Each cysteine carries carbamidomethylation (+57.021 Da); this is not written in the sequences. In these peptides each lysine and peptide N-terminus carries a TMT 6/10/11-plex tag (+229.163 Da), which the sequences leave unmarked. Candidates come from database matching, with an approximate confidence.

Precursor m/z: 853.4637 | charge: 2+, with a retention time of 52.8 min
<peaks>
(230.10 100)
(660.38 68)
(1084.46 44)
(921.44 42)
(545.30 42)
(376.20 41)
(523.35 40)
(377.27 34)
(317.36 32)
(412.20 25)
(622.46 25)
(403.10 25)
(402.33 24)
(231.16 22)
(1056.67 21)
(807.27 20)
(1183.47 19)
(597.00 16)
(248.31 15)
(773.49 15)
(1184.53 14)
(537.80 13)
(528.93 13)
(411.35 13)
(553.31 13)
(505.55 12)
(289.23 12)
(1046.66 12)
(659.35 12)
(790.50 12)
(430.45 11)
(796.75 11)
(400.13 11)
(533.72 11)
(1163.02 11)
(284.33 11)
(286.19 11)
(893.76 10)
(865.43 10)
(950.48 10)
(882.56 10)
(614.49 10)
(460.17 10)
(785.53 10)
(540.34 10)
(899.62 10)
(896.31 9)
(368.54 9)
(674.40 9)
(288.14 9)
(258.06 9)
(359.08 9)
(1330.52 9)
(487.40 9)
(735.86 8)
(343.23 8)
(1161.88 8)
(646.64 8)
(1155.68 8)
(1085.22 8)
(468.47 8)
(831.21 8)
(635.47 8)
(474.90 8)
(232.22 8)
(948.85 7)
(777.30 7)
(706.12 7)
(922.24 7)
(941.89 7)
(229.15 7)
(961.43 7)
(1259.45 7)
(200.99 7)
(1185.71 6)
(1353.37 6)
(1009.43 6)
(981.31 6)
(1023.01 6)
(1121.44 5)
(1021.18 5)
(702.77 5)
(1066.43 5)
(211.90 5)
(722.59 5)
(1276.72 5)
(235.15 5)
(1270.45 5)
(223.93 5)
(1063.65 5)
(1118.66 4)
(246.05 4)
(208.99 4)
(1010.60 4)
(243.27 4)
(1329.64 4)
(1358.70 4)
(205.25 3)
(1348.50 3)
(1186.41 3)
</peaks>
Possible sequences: {"SLDDFNYVFK": "confident, 99%"}
Modifications: only the fixed ones
Elemental formula: C75[13C]8H122N14[15N]2O22
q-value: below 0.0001
Protein match: Polyunsaturated fatty acid lipoxygenase ALOX15 (Alox15, P39654)
Organism: Mus musculus
Observed mass: 1704.913 Da
Order not fixed by the main ion series: none
Annotation: 376.20 y1 +K, 523.35 y2 +F, 622.46 y3 +V, 785.53 y4 +Y, 899.62 y5 +N, 1046.66 y6 +F, 1276.72 y8 +DD, 317.36 b1 +S, 430.45 b2 +L, 545.30 b3 +D, 660.38 b4 +D, 807.27 b5 +F, 921.44 b6 +N, 1084.46 b7 +Y, 1183.47 b8 +V, 1330.52 b9 +F, 882.56 y5-NH3, 412.20 b2-H2O, 1066.43 b7-H2O, 289.23 a1, 402.33 a2, 922.24 b6 M+1, 1184.53 b8 M+1

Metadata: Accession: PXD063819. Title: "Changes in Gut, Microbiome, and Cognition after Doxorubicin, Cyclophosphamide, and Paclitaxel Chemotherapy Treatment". Origin (species): Mus musculus. The protease used was trypsin. Instrument = Orbitrap Eclipse. MS2 resolution: low (0.5 m/z tolerance).